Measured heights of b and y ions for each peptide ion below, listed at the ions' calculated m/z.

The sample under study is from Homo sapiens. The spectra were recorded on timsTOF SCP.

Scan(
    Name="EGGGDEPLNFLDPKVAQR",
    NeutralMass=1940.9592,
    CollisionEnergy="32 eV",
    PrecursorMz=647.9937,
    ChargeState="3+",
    mz_array=[349.719,374.215,407.233,473.283,537.309,545.184,594.330,601.378,650.872,698.431,699.399,813.458,869.364,926.542,1187.653],
    intensity_array=[33.7,42.1,57.9,59.0,46.4,41.8,62.1,26.0,39.8,7.7,100.0,21.1,27.2,3.4,21.8],
    label=["y6++","y3+","y7++","y4+","y9++","b6+","y10++","y5+","y11++","y6+","y12++","y7+","b9+","y8+","y10+"]
)

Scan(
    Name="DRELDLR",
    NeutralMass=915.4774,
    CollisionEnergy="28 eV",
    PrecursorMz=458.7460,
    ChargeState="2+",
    mz_array=[288.203,401.178,514.262,516.314,629.289,645.357,742.373],
    intensity_array=[70.4,18.7,27.4,22.1,100.0,26.2,24.6],
    label=["y2+","b3+","b4+","y4+","b5+","y5+","b6+"]
)

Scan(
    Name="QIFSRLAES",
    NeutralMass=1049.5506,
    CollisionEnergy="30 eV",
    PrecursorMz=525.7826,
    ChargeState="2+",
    mz_array=[389.218,575.315,632.352,662.347,809.415,816.473,922.499],
    intensity_array=[78.9,65.2,37.9,86.3,67.1,100.0,35.4],
    label=["b3+","y5+","b5+","y6+","y7+","b7+","y8+"]
)

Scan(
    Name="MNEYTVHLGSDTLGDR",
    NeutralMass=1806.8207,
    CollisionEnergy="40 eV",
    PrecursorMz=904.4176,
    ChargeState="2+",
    mz_array=[375.133,561.299,639.244,676.326,820.380,875.372,988.456,1070.522,1169.591],
    intensity_array=[71.7,22.4,55.3,100.0,30.9,13.2,42.8,32.2,66.5],
    label=["b3+","y5+","b5+","y6+","y8+","b7+","b8+","y10+","y11+"]
)

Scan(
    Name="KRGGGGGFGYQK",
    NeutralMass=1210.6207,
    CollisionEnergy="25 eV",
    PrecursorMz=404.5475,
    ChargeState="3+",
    mz_array=[285.659,321.666,438.235,456.268,495.256,513.289,570.311,717.379,774.401],
    intensity_array=[100.0,6.1,45.3,62.2,28.4,57.4,31.8,56.1,81.7],
    label=["b7++","y5++","y3+","b5+","y4+","b6+","b7+","b8+","b9+"]
)

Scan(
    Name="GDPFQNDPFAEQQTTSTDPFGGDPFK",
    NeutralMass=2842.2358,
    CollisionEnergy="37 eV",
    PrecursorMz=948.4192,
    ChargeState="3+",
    mz_array=[270.108,294.181,391.234,417.177,432.716,506.261,540.753,545.235,563.282,584.269,620.304,634.793,659.278,774.305,813.376,864.425,877.897,913.416,979.452,1018.427,1035.476,1080.500,1089.464,1092.990,1167.532,1369.627,1497.686],
    intensity_array=[52.1,27.2,39.2,38.3,100.0,39.6,28.6,43.3,36.4,41.5,36.4,54.8,30.4,13.8,30.9,40.1,31.8,39.2,31.8,38.3,30.0,34.1,26.7,28.6,28.6,4.1,29.5],
    label=["b3+","y2+","y3+","b4+","y8++","y4+","y10++","b5+","y5+","y11++","y6+","y12++","b6+","b7+","y15++","y8+","y16++","y17++","y9+","b9+","y19++","y10+","b10+","y20++","y11+","y13+","y14+"]
)